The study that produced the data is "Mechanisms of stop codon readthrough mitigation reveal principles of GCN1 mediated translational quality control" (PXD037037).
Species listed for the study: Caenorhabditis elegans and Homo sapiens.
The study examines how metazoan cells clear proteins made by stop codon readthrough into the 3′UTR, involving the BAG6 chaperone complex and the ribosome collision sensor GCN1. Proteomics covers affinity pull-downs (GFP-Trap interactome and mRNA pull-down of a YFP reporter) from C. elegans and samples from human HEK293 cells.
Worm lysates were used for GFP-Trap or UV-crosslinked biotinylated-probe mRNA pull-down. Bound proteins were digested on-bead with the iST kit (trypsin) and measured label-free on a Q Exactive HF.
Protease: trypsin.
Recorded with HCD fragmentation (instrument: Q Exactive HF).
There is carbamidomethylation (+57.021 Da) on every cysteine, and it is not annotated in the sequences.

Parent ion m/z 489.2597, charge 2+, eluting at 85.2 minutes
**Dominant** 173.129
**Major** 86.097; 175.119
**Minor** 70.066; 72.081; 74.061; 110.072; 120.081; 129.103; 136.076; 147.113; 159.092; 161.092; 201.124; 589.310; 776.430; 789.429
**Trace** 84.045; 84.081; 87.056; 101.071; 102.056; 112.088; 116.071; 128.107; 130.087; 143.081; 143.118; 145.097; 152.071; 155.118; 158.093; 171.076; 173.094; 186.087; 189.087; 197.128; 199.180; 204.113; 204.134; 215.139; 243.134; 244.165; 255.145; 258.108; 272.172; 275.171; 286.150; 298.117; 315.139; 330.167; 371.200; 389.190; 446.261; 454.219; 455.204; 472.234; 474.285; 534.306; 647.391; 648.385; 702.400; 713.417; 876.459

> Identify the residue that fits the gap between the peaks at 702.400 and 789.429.
Observed 87.029, residue mass 87.032, matched to serine (S).

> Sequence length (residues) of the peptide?
It contains 8 residues.

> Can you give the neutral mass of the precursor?
(m/z − 1.00728) × 2 = 976.505 Da.

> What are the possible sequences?
TSSIDWIR 99%

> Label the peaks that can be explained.
74.061,a1
86.097,immonium L/I
112.088,immonium R-NH3
158.093,y1-NH3
159.092,immonium W
161.092,a2
171.076,b2-H2O
175.119,y1
189.087,b2
258.108,b3-H2O
286.150,y4-H2O++
474.285,y3
589.310,y4
702.400,y5
789.429,y6
876.459,y7

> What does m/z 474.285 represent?
Peak m/z 474.285 -> y3: the last 3 residues (WIR), charge 1+.

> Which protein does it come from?
Chaperone ric-8 (ric-8, Q9GSX9, Caenorhabditis elegans), residues 155 to 162.

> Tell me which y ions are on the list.
y1, y3, y4, y5, y6 and y7.